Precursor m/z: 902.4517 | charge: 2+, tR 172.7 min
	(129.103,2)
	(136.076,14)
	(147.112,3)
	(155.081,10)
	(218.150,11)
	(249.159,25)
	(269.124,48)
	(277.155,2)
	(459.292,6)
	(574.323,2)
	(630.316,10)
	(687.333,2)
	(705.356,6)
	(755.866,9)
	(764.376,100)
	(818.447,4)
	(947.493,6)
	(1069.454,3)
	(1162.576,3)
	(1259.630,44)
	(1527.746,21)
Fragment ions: 147.112 is y1 | 218.150 is y2 | 459.292 is y4 | 574.323 is y5 | 705.356 is y6 | 818.447 is y7 | 947.493 is y8 | 1162.576 is y10 | 1259.630 is y11 | 630.316 is y11 2+ | 687.333 is y12 2+ | 1527.746 is y14 | 764.376 is y14 2+ | 277.155 is b2 | 129.103 is y1-H2O | 755.866 is y14-NH3 2+ | 249.159 is a2 | 155.081 is int(PG) | 269.124 is int(PGN) | 136.076 is immonium Y
Candidate: YIPGNPSQELMDQIAK 0.99
Chemical formula: C79H126N20O26S
Theoretical neutral mass: 1802.8873 Da
Matched intensity: 99%
Cleavages seen: 11 of 15
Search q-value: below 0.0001
Protein's organism: Pseudomonas putida
Observed mass: 1802.889 Da

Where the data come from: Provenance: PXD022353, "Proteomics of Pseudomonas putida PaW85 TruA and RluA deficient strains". The analysed material came from Pseudomonas putida KT2440. Experimental condition: strain: PaW85 (KT2440 isogenic); material: whole cells; genotype: rluA deletion; medium: M9 glucose + casamino acids; time: mid-log phase. Digestion enzyme: trypsin. Instrument = LTQ Orbitrap XL.